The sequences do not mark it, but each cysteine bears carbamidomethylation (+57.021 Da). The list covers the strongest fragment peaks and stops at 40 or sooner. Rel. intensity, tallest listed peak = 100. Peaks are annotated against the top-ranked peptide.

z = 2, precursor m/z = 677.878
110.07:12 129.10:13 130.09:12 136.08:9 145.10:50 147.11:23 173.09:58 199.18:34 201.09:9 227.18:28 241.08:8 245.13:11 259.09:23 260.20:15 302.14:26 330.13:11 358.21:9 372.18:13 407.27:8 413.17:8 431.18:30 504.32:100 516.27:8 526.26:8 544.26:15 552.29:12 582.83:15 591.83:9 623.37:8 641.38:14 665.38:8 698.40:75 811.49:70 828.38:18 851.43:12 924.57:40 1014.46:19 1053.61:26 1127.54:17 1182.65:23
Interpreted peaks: y1 (147.11), y2 (260.20), y3 (407.27), y4 (504.32), y5 (641.38), y6 (698.40), y7 (811.49), y8 (924.57), y9 (1053.61), y10 (1182.65), y10++ (591.83), b2 (173.09), b3 (302.14), b4 (431.18), b5 (544.26), b8 (851.43), y1-H2O (129.10), y1-NH3 (130.09), y10-H2O++ (582.83), b4-H2O (413.17), b5-H2O (526.26), a2 (145.10), a5 (516.27), int(LL-CO) (199.18), int(AQ(deam)) (201.09), int(LL) (227.18), int(Q(deam)E-H2O) (241.08), int(PF) (245.13), int(Q(deam)E) (259.09), int(AQ(deam)E) (330.13), int(PFL) (358.21), int(Q(deam)EL) (372.18), immonium H (110.07)
Interpretation: TAQ(deam)ELLGHPFLK
ID confidence: very strong
Mods: deamidation on Q3
Molecular formula: C63H99N15O18
Backbone bonds with an ion: 10 of 11
Protein's organism: Homo sapiens

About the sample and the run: Sample from Homo sapiens. Fragmentation method: HCD.